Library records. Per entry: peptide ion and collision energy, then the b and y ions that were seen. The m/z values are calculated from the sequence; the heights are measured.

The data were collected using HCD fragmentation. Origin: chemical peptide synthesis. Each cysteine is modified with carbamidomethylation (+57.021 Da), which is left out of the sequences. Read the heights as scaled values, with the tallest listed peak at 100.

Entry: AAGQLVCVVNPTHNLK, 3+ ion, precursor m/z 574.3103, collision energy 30
- 143.0815 77 <b2>
- 147.1128 39 <y1>
- 200.1030 14 <b3>
- 260.1969 13 <y2>
- 328.1616 23 <b4>
- 355.2032 22 <y6(2+)>
- 374.2398 16 <y3>
- 412.2247 8 <y7(2+)>
- 441.2456 16 <b5>
- 461.7589 8 <y8(2+)>
- 511.2931 25 <y9(2+)>
- 511.2987 25 <y4>
- 540.3140 11 <b6>
- 591.3084 73 <y10(2+)>
- 612.3464 10 <y5>
- 640.8427 76 <y11(2+)>
- 697.3846 76 <y12(2+)>
- 700.3447 16 <b7>
- 709.3992 100 <y6>
- 731.3670 4 <b14(2+)>
- 761.4139 11 <y13(2+)>
- 789.9247 80 <y14(2+)>
- 799.4131 14 <b8>
- 823.4421 84 <y7>
- 825.4432 20 <y15(2+)>
- 922.5105 58 <y8>
- 1021.5789 26 <y9>
- 1181.6095 44 <y10>
- 1280.6780 10 <y11>

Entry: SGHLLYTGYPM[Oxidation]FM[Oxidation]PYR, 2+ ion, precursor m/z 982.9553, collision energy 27
- 175.1190 3 <y1>
- 282.1197 92 <b3>
- 395.2037 100 <b4>
- 435.2350 17 <y3>
- 508.2878 99 <b5>
- 671.3511 50 <b6>
- 772.3988 21 <b7>
- 829.4203 11 <b8>
- 910.9286 21 <y14(2+)>
- 973.4270 47 <y7>
- 992.4836 36 <b9>
- 1136.4904 10 <y8>
- 1193.5118 35 <y9>
- 1294.5594 42 <y10>
- 1457.6228 63 <y11>
- 1570.7069 37 <y12>
- 1683.7909 12 <y13>

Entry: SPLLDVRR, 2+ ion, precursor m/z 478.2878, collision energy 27
- 175.1190 80 <y1>
- 185.0921 37 <b2>
- 273.1613 6 <y4(2+)>
- 298.1761 54 <b3>
- 329.7034 11 <y5(2+)>
- 331.2201 5 <y2>
- 386.2454 38 <y6(2+)>
- 411.2602 15 <b4>
- 430.2885 100 <y3>
- 434.7718 76 <y7(2+)>
- 526.2871 66 <b5>
- 545.3154 42 <y4>
- 658.3995 33 <y5>
- 771.4835 19 <y6>
- 781.4567 59 <b7>

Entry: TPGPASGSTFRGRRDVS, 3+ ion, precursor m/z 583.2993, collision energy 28
- 199.1077 22 <b2>
- 256.1292 8 <b3>
- 511.2511 4 <b6>
- 530.2645 2 <b11(2+)>
- 619.3234 6 <y11(2+)>
- 662.8395 14 <y12(2+)>
- 746.8844 39 <y14(2+)>
- 775.3951 100 <y15(2+)>
- 823.9215 13 <y16(2+)>

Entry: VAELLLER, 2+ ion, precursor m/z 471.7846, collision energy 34
- 171.1128 59 <b2>
- 175.1190 25 <y1>
- 265.6685 2 <y4(2+)>
- 300.1554 22 <b3>
- 304.1616 13 <y2>
- 413.2395 3 <b4>
- 417.2456 38 <y3>
- 530.3297 56 <y4>
- 643.4138 60 <y5>
- 772.4564 100 <y6>
- 843.4935 73 <y7>

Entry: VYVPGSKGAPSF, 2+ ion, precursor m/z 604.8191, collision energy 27
- 166.0863 2 <y1>
- 253.1183 1 <y2>
- 263.1390 78 <b2>
- 350.1711 4 <y3>
- 362.2074 10 <b3>
- 424.2191 31 <y9(2+)>
- 473.7533 10 <y10(2+)>
- 606.3246 1 <y6>
- 693.3566 1 <y7>
- 750.3781 4 <y8>
- 847.4308 100 <y9>
- 859.4672 2 <b9>
- 946.4993 10 <y10>
- 1043.5520 1 <b11>
- 1109.5626 1 <y11>

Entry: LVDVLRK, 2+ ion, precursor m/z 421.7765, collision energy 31
- 147.1128 1 <y1>
- 213.1598 13 <b2>
- 258.1868 2 <y4(2+)>
- 303.2139 2 <y2>
- 315.7003 4 <y5(2+)>
- 328.1867 6 <b3>
- 365.2345 10 <y6(2+)>
- 416.2980 8 <y3>
- 427.2551 1 <b4>
- 515.3664 18 <y4>
- 630.3933 100 <y5>
- 696.4403 1 <b6>
- 729.4617 20 <y6>

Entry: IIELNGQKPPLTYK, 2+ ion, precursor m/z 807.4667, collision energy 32
- 147.1128 43 <y1>
- 227.1754 38 <b2>
- 310.1761 16 <y2>
- 356.2180 40 <b3>
- 411.2238 13 <y3>
- 469.3021 4 <b4>
- 516.2979 2 <y9(2+)>
- 573.3193 7 <y10(2+)>
- 583.3450 3 <b5>
- 621.3607 12 <y5>
- 629.8613 13 <y11(2+)>
- 640.3665 3 <b6>
- 694.3826 17 <y12(2+)>
- 718.4134 100 <y6>
- 750.9247 8 <y13(2+)>
- 768.4250 1 <b7>
- 846.5084 14 <y7>
- 974.5670 2 <y8>
- 993.5728 2 <b9>
- 1031.5884 17 <y9>
- 1145.6313 19 <y10>
- 1258.7155 9 <y11>
- 1304.7573 2 <b12>
- 1387.7579 8 <y12>

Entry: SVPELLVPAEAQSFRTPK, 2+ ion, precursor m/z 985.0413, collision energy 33
- 147.1128 2 <y1>
- 244.1656 2 <y2>
- 413.2031 2 <b4>
- 526.2871 5 <b5>
- 616.3251 10 <y11(2+)>
- 639.3712 4 <b6>
- 665.8593 2 <y12(2+)>
- 735.4148 2 <y6>
- 738.4396 1 <b7>
- 778.9434 1 <y14(2+)>
- 863.4734 2 <y7>
- 891.9911 6 <y16(2+)>
- 934.5105 5 <y8>
- 941.5253 2 <y17(2+)>
- 1063.5531 3 <y9>
- 1134.5902 2 <y10>
- 1231.6429 100 <y11>
- 1330.7114 16 <y12>
- 1443.7954 9 <y13>
- 1556.8795 3 <y14>

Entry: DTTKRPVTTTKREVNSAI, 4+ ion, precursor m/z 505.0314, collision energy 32
- 132.1019 77 <y1>
- 203.1390 14 <y2>
- 217.0819 17 <b2>
- 301.6665 4 <b5(2+)>
- 399.7271 6 <b7(2+)>
- 450.2509 23 <b8(2+)>
- 500.7747 20 <b9(2+)>
- 538.6371 12 <b14(3+)>
- 551.2986 6 <b10(2+)>
- 576.6515 30 <b15(3+)>
- 601.0145 6 <y16(3+)>
- 602.3256 11 <b5>
- 605.6622 100 <b16(3+)>
- 629.3412 70 <b17(3+)>
- 864.4736 4 <b15(2+)>
- 899.4945 8 <b8>
- 907.9896 5 <b16(2+)>

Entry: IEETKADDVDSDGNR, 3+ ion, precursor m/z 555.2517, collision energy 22
- 243.1339 40 <b2>
- 332.1383 7 <y6(2+)>
- 346.1833 8 <y3>
- 372.1765 3 <b3>
- 381.6725 3 <y7(2+)>
- 394.1953 2 <b7(2+)>
- 451.7087 9 <b8(2+)>
- 461.2103 8 <y4>
- 501.2429 19 <b9(2+)>
- 548.2423 27 <y5>
- 558.7564 22 <b10(2+)>
- 596.2654 4 <y11(2+)>
- 602.2724 3 <b11(2+)>
- 646.7893 11 <y12(2+)>
- 659.7859 4 <b12(2+)>
- 663.2693 35 <y6>
- 711.3106 100 <y13(2+)>
- 775.8319 48 <y14(2+)>
- 902.4102 10 <b8>
- 1001.4786 4 <b9>

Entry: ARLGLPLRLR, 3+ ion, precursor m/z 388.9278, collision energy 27
- 175.1190 23 <y1>
- 222.6557 2 <y3(2+)>
- 228.1455 6 <b2>
- 256.1712 2 <b5(2+)>
- 288.2030 11 <y2>
- 304.6976 10 <b6(2+)>
- 327.7241 18 <y5(2+)>
- 341.2296 2 <b3>
- 384.2661 6 <y6(2+)>
- 398.2510 43 <b4>
- 412.7769 37 <y7(2+)>
- 439.2902 34 <b8(2+)>
- 444.3041 3 <y3>
- 469.3189 100 <y8(2+)>
- 495.8322 12 <b9(2+)>
- 511.3351 69 <b5>
- 654.4410 4 <y5>
- 721.4719 2 <b7>

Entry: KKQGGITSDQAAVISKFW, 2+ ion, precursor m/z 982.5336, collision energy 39
- 205.0972 94 <y1>
- 257.1972 44 <b2>
- 352.1656 100 <y2>
- 385.2558 20 <b3>
- 442.2773 12 <b4>
- 458.2484 27 <b9(2+)>
- 480.2605 35 <y3>
- 499.2987 16 <b5>
- 522.2776 52 <b10(2+)>
- 557.7962 63 <b11(2+)>
- 567.2925 26 <y4>
- 593.3148 62 <b12(2+)>
- 612.3828 44 <b6>
- 642.8489 24 <b13(2+)>
- 713.4304 20 <b7>
- 800.4625 13 <b8>
- 915.4894 40 <b9>
- 1043.5480 23 <b10>
- 1114.5851 21 <b11>
- 1185.6222 42 <b12>
- 1284.6907 35 <b13>

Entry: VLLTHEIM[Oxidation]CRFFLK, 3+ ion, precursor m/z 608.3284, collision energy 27
- 147.1128 15 <y1>
- 213.1598 36 <b2>
- 260.1969 2 <y2>
- 326.2438 6 <b3>
- 427.2915 3 <b4>
- 565.7961 5 <y8(2+)>
- 630.3174 9 <y9(2+)>
- 698.8469 32 <y10(2+)>
- 749.3707 51 <y11(2+)>
- 782.3942 13 <b12(2+)>
- 805.9127 100 <y12(2+)>
- 838.9362 17 <b13(2+)>
- 862.4548 20 <y13(2+)>